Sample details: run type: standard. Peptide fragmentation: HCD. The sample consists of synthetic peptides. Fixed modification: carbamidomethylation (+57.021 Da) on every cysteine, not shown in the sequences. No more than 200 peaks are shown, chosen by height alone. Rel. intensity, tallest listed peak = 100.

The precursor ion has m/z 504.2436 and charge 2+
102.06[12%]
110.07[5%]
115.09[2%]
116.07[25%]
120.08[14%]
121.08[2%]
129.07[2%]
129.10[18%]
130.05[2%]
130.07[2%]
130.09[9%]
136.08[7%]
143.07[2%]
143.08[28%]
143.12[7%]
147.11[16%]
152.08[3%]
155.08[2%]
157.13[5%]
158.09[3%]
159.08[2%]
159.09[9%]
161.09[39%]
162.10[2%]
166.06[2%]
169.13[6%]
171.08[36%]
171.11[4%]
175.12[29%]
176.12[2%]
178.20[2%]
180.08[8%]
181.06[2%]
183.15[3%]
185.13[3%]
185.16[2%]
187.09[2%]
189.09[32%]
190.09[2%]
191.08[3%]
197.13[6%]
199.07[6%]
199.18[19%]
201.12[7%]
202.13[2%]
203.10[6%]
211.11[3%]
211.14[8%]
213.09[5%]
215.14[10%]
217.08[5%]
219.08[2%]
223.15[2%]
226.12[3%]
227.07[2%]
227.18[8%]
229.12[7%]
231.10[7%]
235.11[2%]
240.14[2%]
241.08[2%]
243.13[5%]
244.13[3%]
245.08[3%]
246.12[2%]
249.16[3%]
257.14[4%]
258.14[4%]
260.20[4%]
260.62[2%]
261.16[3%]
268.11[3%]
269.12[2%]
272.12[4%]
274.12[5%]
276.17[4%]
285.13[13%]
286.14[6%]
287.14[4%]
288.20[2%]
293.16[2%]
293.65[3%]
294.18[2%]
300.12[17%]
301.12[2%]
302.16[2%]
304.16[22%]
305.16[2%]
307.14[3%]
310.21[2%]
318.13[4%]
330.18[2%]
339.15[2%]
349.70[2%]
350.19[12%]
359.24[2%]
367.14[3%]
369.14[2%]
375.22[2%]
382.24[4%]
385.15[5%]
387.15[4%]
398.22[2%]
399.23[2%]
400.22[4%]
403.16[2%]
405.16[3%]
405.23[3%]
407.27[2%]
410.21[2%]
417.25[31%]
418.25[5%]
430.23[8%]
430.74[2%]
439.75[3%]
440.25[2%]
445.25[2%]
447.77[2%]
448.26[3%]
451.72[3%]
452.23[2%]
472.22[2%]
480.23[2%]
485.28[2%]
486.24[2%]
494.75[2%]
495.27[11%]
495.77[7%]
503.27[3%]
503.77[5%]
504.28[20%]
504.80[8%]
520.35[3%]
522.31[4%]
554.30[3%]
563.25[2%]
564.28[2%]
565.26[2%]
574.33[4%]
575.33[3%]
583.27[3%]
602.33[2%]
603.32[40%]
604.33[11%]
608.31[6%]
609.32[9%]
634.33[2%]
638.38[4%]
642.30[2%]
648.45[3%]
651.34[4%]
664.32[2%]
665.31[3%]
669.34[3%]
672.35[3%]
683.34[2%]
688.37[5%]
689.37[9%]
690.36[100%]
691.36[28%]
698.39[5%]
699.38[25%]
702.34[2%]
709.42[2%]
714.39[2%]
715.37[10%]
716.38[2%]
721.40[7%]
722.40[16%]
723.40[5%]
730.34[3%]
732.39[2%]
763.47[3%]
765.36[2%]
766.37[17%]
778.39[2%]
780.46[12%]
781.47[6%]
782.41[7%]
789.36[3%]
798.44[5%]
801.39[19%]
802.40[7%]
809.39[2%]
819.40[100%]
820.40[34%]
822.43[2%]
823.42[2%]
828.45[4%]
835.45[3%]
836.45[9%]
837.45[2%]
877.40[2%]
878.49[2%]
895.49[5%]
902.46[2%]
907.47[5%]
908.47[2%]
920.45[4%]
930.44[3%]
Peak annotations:
y1 +R	175.12
y2 +E	304.16
y3 +I	417.25
y4 +W	603.32
y4++	302.16
y5 +S	690.36
y6 +E	819.40
y6++	410.21
y7 +T	920.45
b2 +ST	189.09
b3 +E	318.13
b4 +S	405.16
y1-NH3	158.09
y2-NH3	287.14
y3-NH3	400.22
y4-H2O++	293.16
y4-NH3++	293.65
y5-H2O	672.35
y6-H2O	801.39
y7-H2O++	451.72
b2-H2O	171.08
b3-H2O	300.12
b4-H2O	387.15
a2	161.09
int. ES-H2O	199.07
int. TE-CO	203.10
int. TE-H2O	213.09
int. IE-CO	215.14
int. ES	217.08
int. TE	231.10
int. IE	243.13
int. SW-CO	246.12
int. SW	274.12
imm E	102.06
imm W	159.09
a2 isotope	162.10
y1 isotope	176.12
b2 isotope	190.09
b3-H2O isotope	301.12
y3 isotope	418.25
y4 isotope	604.33
y5 isotope	691.36
y6-H2O isotope	802.40
y6 isotope	820.40
Candidate sequences: {"STESWIER": "99%"}
PTMs: none; Monoisotopic mass: 1006.4720 Da; Bond coverage: 7 of 7; Residues whose order the peaks leave open: none